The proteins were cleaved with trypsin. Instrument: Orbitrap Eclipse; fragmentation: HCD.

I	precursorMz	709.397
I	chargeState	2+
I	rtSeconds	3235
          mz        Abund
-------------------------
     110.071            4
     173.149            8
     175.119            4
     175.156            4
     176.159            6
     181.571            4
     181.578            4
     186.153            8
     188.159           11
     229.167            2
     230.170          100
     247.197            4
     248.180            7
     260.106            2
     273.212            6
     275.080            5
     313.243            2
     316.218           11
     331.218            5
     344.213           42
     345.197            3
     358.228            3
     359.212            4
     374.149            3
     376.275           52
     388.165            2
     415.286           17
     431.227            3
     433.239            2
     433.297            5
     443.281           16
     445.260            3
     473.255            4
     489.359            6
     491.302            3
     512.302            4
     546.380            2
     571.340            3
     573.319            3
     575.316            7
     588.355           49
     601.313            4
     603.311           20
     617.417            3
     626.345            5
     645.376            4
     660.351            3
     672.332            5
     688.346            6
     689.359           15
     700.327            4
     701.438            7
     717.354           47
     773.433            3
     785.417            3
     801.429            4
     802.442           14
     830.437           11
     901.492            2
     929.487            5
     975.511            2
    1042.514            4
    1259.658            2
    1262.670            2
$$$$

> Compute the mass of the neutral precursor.
1416.779 Da = 2 × (m/z − 1.00728).

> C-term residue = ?
Residue: lysine (K).

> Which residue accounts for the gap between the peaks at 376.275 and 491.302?
The distance between the peaks is 115.027, which fits the residue mass of aspartate (D), 115.027.

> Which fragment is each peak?
cleaved tag at 230.170 | y1 at 376.275 | y3 at 588.355 | b4 at 717.354 | b1 at 344.213 | b3 at 603.311 | a2 at 415.286 | b2 at 443.281 | a4 at 689.359 | a5 at 802.442 | b5 at 830.437 | a1 at 316.218 | a3 at 575.316 | y4 at 701.438 | int C(cam)N at 275.080 | b7 at 1042.514 | b4-NH3 at 700.327 | int VC(cam)N at 374.149 | y2 at 491.302 | y6 at 975.511 | int C(cam)NI at 388.165 | int VC(cam) at 260.106

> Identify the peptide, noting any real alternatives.
(tmt)-NVC(cam)NIPDK(tmt)
ID confidence: secure
Likely also present: (tmt)-ENQSLQIK(tmt) (2+), giving b2 at 473.255 | y2 at 489.359 | b3 at 601.313 | y3 at 617.417 | b4 at 688.346 | b5 at 801.429 | b6 at 929.487